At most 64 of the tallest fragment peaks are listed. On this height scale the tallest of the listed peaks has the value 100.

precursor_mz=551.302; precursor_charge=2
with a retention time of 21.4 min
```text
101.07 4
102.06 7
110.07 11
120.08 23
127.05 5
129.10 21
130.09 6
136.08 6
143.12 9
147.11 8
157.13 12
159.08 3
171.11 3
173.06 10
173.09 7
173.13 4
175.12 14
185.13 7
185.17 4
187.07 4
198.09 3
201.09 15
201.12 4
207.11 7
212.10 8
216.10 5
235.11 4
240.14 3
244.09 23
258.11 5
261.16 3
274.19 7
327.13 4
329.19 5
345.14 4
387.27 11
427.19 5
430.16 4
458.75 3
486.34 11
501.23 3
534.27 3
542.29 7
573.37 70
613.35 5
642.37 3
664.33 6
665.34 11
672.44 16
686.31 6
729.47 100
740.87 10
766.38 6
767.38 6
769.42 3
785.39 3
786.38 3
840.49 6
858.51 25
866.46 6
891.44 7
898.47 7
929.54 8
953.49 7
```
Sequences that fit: {"GDAEGVSVIVR": 0.99}
Theoretical neutral mass: 1100.5826 Da
Explained intensity: 56%
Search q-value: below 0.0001
Protein: histidine kinase (C3Y92_02640, A0A4P6HII0)
Protein positions: 491-501
Observed mass: 1100.589 Da
Residues whose order the peaks leave open: G1-D2
Fragment ions:
m/z 102.06: imm E
m/z 159.08: int(DA-CO)
m/z 173.06: b_2
m/z 173.09: int(AE-CO)
m/z 175.12: y_1
m/z 187.07: int(DA)
m/z 201.09: int(AE)
m/z 216.10: a_3
m/z 244.09: b_3
m/z 258.11: int(AEG)
m/z 274.19: y_2
m/z 387.27: y_3
m/z 430.16: b_5
m/z 486.34: y_4
m/z 573.37: y_5
m/z 672.44: y_6
m/z 729.47: y_7
m/z 840.49: y_8-H2O
m/z 858.51: y_8
m/z 929.54: y_9

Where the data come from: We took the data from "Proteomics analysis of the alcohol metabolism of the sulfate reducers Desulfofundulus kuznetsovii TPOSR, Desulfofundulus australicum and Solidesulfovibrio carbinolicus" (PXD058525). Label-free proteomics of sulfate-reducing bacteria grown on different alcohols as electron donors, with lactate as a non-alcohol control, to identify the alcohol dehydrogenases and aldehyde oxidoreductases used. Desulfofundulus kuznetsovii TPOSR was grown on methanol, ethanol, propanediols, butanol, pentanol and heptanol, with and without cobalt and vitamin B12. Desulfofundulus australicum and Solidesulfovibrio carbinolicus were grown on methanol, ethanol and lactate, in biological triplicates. Recorded for this sample: material: cells; genotype: wild type; treatment: electron donor: methanol; dose: 20 mM; medium: sulfate basal medium with cobalt and vitamin B12; time: mid-exponential phase. The peptides come from proteins digested with trypsin. Instrument: Orbitrap Exploris 480 (fragmentation by HCD).